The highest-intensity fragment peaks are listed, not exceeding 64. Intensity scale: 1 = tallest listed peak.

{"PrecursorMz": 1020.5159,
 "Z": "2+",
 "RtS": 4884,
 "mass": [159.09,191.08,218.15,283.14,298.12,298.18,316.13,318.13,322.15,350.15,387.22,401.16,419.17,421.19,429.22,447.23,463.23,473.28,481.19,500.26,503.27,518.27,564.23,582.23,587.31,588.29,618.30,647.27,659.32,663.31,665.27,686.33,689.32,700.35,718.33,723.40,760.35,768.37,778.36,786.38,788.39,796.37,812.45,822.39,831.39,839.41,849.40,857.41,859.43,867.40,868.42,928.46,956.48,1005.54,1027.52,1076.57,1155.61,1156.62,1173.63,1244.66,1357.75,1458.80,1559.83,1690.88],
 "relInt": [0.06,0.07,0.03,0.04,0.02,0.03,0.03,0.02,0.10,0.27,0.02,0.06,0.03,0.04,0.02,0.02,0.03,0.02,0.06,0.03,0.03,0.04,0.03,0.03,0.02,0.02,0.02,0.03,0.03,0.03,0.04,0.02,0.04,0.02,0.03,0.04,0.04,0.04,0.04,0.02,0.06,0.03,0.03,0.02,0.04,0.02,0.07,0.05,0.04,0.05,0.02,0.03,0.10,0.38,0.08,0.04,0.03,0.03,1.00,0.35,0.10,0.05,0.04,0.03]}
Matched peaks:
- 218.15: y2
- 723.40: y7
- 1005.54: y10
- 503.27: y10++
- 1076.57: y11
- 1173.63: y12
- 587.31: y12++
- 1244.66: y13
- 1357.75: y14
- 1458.80: y15
- 1559.83: y16
- 1690.88: y17
- 350.15: b2
- 481.19: b3
- 582.23: b4
- 796.37: b6
- 867.40: b7
- 1155.61: y12-H2O
- 564.23: b4-H2O
- 665.27: b5-H2O
- 778.36: b6-H2O
- 849.40: b7-H2O
- 322.15: a2
- 768.37: a6
- 839.41: a7
- 283.14: internal-PGQ
- 318.13: internal-WM
- 387.22: internal-TTLA
- 401.16: internal-WMT-H2O
- 419.17: internal-WMT
- 447.23: internal-MTTL
- 159.09: Imm-W
- 1156.62: y12-H2O isotope
Rank 1: YWMTTLAPAPGQSFTAVAK
Confidence: very high, 99%
Lower-ranked matches: none close
Modifications: none; Calculated monoisotopic mass: 2039.0186 Da; Precursor mass error: -0.7 ppm; Backbone bonds with an ion: 10 of 18; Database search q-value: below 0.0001; Precursor neutral mass: 2039.017 Da

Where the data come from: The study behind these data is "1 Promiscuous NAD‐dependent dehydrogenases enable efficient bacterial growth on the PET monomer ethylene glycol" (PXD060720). Sample origin: Paracoccus denitrificans SD1. Proteins were proteolysed with trypsin. MS/MS on Orbitrap Exploris 480, fragmentation by HCD.